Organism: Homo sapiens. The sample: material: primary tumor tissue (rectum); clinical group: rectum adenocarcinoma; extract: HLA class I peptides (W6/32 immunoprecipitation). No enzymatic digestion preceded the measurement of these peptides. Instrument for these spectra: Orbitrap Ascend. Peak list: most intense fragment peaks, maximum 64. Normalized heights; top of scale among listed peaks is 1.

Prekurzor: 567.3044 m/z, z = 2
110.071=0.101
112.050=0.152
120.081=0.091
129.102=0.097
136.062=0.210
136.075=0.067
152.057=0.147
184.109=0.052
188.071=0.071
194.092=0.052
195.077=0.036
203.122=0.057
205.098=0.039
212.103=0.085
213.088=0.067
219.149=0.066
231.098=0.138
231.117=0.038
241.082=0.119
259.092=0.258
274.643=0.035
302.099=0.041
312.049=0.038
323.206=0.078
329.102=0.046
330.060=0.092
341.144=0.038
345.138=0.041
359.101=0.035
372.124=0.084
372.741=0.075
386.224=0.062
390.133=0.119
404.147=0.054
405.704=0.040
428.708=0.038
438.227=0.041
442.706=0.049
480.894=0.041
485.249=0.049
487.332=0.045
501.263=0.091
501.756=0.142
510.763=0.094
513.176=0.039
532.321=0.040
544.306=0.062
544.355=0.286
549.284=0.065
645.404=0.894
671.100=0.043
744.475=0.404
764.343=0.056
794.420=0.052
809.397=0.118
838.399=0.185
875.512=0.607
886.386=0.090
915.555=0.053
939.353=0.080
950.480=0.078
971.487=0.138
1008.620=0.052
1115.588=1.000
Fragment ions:
487.332  y4
544.355  y5
645.404  y6
323.206  y6++
744.475  y7
372.741  y7++
875.512  y8
259.092  b2
390.133  b3
501.756  b9++
241.082  b2-H2O
372.124  b3-H2O
231.098  a2
203.122  internal MV-CO
231.117  internal MV
Putative peptide: EEMVTGAKRL - 0.99
Modifications: none
Formula: C47H84N14O16S
Calculated monoisotopic mass: 1132.5910 Da
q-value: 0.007
Source protein: E3 ubiquitin-protein ligase synoviolin (SYVN1, Q86TM6)
Protein positions: 296-305
Organism: Homo sapiens
Order not shown by the fragments: A7-R9